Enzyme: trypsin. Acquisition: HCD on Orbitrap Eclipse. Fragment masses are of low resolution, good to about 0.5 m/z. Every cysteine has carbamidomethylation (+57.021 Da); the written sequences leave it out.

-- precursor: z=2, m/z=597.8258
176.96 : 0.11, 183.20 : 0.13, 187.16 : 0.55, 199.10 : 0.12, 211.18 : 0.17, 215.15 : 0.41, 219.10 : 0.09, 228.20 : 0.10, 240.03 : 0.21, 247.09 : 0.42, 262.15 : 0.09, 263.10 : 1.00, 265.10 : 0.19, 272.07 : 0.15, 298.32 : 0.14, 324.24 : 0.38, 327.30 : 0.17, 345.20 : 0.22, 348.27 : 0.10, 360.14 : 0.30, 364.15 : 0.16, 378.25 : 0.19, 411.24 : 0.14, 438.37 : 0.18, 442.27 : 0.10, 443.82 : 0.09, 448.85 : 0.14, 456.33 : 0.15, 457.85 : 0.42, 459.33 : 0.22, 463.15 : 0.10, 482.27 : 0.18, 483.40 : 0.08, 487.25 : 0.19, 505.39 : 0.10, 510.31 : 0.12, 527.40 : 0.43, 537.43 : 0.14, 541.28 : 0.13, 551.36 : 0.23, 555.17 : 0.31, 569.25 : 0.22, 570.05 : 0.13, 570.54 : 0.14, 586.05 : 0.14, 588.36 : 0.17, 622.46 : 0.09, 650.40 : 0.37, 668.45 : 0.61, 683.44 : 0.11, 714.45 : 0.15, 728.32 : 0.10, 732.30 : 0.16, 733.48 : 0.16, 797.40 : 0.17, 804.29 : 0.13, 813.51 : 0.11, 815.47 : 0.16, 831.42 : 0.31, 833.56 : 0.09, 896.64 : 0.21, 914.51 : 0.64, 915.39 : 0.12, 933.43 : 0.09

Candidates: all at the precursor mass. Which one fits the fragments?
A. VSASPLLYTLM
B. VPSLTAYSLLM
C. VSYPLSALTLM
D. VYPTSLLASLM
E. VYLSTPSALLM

A, which is VSASPLLYTLM. Matched ions (b and y): 9 for A, 4 for B, 4 for C, 2 for D and 3 for E.

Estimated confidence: 99%
Labelled peaks:
ion	m/z
y2	263.10
y3	364.15
y4	527.40
b2	187.16
b4	345.20
b5	442.27
b6	555.17
b7	668.45
b8	831.42
b3-H2O	240.03
b4-H2O	327.30
b7-H2O	650.40
b8-H2O	813.51
b9-H2O	914.51
b9-H2O isotope	915.39